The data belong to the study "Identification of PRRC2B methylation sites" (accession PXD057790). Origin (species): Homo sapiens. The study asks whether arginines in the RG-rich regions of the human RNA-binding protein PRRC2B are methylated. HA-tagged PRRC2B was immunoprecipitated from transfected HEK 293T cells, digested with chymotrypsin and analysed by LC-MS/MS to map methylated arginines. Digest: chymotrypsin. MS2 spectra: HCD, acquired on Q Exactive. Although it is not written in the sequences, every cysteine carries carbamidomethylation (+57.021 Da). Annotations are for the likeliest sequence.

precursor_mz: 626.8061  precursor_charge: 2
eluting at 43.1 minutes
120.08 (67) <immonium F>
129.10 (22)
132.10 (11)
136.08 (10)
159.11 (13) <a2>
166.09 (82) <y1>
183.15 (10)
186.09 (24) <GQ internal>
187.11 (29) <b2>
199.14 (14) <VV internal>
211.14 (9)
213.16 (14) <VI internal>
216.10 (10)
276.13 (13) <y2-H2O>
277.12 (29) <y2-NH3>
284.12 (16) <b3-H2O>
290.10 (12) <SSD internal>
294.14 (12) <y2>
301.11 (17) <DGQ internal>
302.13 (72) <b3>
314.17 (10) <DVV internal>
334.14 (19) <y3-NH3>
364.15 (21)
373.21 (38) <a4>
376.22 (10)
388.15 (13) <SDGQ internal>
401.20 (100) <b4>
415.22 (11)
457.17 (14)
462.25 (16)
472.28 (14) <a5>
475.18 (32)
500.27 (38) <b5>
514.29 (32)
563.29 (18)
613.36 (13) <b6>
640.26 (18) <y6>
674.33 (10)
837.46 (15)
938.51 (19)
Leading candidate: VSDVVISSDGQF (confidence 0.99)
Monoisotopic mass: 1251.5983 Da
Error: -0.5 ppm
Species: Homo sapiens